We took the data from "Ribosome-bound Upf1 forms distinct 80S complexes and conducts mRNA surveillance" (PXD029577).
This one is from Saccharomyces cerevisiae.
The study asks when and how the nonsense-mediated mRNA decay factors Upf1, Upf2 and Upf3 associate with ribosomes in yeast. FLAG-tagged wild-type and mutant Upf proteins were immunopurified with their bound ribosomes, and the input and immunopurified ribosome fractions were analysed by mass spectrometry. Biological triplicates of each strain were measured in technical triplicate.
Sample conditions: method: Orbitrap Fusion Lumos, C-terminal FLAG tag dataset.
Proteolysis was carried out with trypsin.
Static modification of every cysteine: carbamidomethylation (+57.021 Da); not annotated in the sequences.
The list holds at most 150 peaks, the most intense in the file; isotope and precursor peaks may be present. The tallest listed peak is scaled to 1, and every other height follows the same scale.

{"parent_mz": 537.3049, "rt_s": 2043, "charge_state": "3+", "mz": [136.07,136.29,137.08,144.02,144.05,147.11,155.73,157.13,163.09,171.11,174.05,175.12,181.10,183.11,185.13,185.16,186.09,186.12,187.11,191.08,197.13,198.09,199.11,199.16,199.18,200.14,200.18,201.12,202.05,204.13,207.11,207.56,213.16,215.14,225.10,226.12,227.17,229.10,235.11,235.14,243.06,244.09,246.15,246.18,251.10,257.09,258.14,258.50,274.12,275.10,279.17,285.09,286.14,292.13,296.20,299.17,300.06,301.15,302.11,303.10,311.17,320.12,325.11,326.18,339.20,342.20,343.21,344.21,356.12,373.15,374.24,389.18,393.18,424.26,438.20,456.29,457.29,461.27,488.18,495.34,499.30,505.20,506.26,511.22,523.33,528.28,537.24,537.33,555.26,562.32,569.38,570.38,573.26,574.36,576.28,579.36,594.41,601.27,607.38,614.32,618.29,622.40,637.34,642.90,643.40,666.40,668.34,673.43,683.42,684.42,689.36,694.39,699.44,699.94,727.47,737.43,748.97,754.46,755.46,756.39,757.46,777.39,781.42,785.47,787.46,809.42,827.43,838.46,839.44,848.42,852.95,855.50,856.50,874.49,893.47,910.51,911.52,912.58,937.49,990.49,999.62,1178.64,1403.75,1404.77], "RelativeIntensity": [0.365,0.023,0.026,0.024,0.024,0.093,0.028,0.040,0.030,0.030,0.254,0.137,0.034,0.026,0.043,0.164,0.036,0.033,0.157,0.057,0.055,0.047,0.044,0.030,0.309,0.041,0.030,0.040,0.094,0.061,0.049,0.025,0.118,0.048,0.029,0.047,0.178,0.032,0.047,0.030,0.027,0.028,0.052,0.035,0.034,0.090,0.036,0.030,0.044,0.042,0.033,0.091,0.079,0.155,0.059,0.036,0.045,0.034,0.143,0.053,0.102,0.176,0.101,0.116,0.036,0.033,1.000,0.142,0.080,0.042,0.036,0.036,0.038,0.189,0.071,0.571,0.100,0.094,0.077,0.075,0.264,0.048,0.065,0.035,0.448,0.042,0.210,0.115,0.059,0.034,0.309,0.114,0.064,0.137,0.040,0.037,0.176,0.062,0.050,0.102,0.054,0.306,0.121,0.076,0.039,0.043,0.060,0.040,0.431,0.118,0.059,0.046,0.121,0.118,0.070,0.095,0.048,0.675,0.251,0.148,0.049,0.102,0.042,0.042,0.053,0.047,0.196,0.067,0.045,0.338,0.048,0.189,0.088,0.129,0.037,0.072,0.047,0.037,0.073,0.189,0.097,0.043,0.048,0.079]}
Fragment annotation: y1 at 147.11, y2 at 204.13, y4 at 374.24, y5 at 461.27, y6 at 574.36, y7 at 673.43, y9 at 787.46, y10 at 874.49, b5 at 637.34, b9 at 937.49, y2-H2O at 186.12, y2-NH3 at 187.11, y6-NH3++ at 279.17, Y immonium at 136.07, Y immonium isotope at 137.08
Call: M(+15.99)KYVVVSGGVISGIGK
Estimated confidence: strong
Modified residues: oxidation on M1 | Chemical formula: C72H124N18O21S | Calculated monoisotopic mass: 1608.8909 Da | Precursor mass error: +1.2 ppm | Matched intensity: 10% | Bond coverage: 9 of 15 | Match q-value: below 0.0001 | Measured neutral mass: 1608.893 Da